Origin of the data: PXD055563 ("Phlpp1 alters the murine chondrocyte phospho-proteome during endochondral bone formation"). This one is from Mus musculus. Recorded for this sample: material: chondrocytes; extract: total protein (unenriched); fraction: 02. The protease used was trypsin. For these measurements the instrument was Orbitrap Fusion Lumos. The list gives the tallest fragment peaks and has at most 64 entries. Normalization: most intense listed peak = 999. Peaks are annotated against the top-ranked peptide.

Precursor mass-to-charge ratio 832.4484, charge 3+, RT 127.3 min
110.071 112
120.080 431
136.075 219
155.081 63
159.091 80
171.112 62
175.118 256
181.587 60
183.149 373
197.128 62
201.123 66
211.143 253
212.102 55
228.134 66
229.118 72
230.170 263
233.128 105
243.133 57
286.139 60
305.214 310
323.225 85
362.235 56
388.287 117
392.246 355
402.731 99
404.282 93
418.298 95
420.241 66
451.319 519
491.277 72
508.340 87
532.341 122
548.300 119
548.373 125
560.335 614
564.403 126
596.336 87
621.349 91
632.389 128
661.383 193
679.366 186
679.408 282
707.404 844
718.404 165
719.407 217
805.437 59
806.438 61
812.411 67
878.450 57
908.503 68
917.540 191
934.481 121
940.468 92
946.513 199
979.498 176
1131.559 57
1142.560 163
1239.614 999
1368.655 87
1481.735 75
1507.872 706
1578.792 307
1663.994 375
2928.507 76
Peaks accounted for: 120.080 = F immonium | 136.075 = Y immonium | 159.091 = W immonium | 175.118 = y1 | 183.149 = PL-CO internal | 211.143 = PL internal | 243.133 = LE internal | 305.214 = tag ion | 392.246 = b1 | 532.341 = a3 | 560.335 = b3 | 621.349 = y4 | 679.408 = a4 | 707.404 = b4 | 878.450 = y6 | 917.540 = b6 | 979.498 = y7 | 1142.560 = y8 | 1239.614 = y9 | 1368.655 = y10 | 1481.735 = y11 | 1578.792 = y12
Best match: [TMTpro]-SPAFPLPLEPYTQEFLWR
Conf.: 0.99
PTMs: a TMTpro tag on the N-terminus | Elemental formula: C115[13C]7H176N24[15N]2O30 | Calculated monoisotopic mass: 2494.3221 Da | Cleavages seen: 12 of 17 | Protein: General transcription factor 3C polypeptide 1 (Gtf3c1, Q8K284) | Measured neutral mass: 2494.323 Da